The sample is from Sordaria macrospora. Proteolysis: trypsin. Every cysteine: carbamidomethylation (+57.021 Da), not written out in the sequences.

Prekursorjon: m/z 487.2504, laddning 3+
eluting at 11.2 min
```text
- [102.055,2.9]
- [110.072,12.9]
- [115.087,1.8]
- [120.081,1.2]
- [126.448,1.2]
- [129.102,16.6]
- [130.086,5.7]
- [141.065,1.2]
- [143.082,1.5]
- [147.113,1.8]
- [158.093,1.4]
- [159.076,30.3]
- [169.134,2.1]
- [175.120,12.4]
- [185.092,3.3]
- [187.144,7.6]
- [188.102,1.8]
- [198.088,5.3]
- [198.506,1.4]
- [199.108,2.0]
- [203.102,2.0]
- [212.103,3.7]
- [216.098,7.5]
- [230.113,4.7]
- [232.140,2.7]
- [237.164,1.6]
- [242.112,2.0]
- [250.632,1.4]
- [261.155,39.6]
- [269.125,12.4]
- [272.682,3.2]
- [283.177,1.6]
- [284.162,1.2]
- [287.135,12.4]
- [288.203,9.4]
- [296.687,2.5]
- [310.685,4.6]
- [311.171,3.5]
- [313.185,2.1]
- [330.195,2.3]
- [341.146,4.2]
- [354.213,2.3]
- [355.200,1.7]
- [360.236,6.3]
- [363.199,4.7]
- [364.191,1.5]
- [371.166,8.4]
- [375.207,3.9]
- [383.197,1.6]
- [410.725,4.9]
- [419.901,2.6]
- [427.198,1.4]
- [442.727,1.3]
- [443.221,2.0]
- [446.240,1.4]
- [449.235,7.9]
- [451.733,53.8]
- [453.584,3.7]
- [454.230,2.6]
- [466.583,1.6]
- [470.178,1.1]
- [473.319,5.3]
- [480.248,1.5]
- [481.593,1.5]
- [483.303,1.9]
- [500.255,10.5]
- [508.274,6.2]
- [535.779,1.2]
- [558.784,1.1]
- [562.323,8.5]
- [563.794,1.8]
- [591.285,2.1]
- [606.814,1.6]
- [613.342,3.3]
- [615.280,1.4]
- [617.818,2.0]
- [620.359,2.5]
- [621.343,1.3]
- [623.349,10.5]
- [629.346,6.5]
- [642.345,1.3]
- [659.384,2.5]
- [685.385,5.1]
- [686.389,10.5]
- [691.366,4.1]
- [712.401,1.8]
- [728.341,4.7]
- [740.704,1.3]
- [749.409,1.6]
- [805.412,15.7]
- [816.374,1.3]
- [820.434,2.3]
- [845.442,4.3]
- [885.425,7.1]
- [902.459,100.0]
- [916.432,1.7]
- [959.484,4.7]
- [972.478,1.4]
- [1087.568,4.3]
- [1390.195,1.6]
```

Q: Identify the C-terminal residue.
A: Arginine (R)

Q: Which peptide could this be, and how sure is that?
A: SAANTIPNELHHR
Match confidence: 99%

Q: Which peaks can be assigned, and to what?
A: imm E at 102.055; imm H at 110.072; int. AA-CO at 115.087; b2-H2O at 141.065; int. AA at 143.082; y1-NH3 at 158.093; b2 at 159.076; y1 at 175.120; int. NT-CO at 188.102; int. NT-H2O at 198.088; b3-H2O at 212.103; int. NT at 216.098; b3 at 230.113; int. ANT-H2O at 269.125; int. ANT at 287.135; int. PNE at 341.146; b5-H2O at 427.198; y7-H2O++ at 442.727; y7-NH3++ at 443.221; y3 at 449.235; y7++ at 451.733; int. IPNE at 454.230; y8++ at 508.274; y4 at 562.323; int. PNELH at 591.285; y10-H2O++ at 606.814; y11-H2O++ at 642.345; y5 at 691.366; y6 at 805.412; y7-NH3 at 885.425; y7 at 902.459

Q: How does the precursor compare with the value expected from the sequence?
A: Calculated m/z 487.2515 implies an error of -2.3 ppm.

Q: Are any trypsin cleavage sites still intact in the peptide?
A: None.

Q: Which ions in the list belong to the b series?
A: b2 and b3.

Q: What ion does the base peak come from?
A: m/z 902.459 is due to y7, that is, the last 7 residues (PNELHHR), charge 1+.